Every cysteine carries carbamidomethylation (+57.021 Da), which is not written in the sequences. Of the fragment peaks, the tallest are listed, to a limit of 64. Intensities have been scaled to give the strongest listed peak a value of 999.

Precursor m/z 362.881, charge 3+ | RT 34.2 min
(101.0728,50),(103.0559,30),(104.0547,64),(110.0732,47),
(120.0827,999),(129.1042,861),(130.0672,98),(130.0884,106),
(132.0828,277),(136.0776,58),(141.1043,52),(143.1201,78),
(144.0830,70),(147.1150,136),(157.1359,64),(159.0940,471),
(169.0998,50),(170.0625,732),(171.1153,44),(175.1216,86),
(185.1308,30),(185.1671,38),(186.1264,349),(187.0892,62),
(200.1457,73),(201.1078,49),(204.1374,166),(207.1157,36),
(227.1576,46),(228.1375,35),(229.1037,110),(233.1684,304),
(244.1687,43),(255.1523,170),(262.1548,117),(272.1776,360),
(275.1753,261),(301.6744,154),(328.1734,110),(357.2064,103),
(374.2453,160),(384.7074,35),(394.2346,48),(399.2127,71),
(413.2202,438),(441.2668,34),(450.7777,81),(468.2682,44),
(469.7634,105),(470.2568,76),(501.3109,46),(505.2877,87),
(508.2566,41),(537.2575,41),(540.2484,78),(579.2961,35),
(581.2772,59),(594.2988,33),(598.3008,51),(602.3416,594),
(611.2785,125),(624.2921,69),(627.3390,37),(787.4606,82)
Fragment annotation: y1 +K = 147.1150, y2 +G = 204.1374, y3 +A = 275.1753, y4 +V = 374.2453, y5 +M = 505.2877, y6 +P = 602.3416, y6(2+) = 301.6744, y8 +GK = 787.4606, y8(2+) = 394.2346, y9(2+) +I = 450.7777, y1-H2O = 129.1042, y1-NH3 = 130.0884, y2-H2O = 186.1264, b4-NH3 = 468.2682, a2 = 272.1776, parent-NH3(3+) = 357.2064, internal-VAG = 228.1375, internal-PMV = 328.1734, internal-PMVA = 399.2127, imm(M) = 104.0547, imm(W) = 159.0940
Call: WIGKPMVAGK, near certain
Calculated monoisotopic mass: 1085.6056 Da
Matched intensity: 46%
Taxon: Carnobacterium divergens
Residues the ladder does not order: G3-K4

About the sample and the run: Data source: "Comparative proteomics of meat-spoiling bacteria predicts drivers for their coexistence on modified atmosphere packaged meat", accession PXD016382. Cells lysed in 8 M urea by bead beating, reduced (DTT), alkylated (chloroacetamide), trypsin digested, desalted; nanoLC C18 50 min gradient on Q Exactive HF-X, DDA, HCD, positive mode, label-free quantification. The digest was prepared with trypsin. Which instrument and fragmentation? Q Exactive HF-X and HCD.